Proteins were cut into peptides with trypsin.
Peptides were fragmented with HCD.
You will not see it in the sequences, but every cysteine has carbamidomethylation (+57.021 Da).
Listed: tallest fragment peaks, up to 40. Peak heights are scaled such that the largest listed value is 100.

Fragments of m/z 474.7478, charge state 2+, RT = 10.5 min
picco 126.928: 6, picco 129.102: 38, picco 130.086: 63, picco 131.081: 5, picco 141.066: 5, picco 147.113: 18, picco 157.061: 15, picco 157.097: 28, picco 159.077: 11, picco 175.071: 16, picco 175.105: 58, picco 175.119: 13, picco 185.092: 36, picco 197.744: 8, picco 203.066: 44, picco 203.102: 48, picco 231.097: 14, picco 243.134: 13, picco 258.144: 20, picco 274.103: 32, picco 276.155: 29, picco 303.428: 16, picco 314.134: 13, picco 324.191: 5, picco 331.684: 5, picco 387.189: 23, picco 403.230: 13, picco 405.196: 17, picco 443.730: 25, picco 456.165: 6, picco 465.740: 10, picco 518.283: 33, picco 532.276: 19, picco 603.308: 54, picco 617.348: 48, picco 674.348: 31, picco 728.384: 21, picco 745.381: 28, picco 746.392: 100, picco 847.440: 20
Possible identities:
1. TTEVLEEK (prob. 0.99)
PTMs: none
Elemental formula: C40H69N9O17
Backbone bonds with an ion: 7 of 7
Neutral mass: 947.481 Da
Order not fixed by the main ion series: none
Identified fragments: 746.392 -> y_6; 130.086 -> y_1-NH3; 175.105 -> a_2; 203.102 -> b_2; 617.348 -> y_5; 129.102 -> y_1-H2O; 185.092 -> b_2-H2O; 518.283 -> y_4; 276.155 -> y_2; 387.189 -> y_3-H2O; 728.384 -> y_6-H2O; 847.440 -> y_7; 258.144 -> y_2-H2O; 147.113 -> y_1; 405.196 -> y_3; 231.097 -> internal-TE; 314.134 -> b_3-H2O; 243.134 -> internal-LE; 465.740 -> precursor-H2O 2+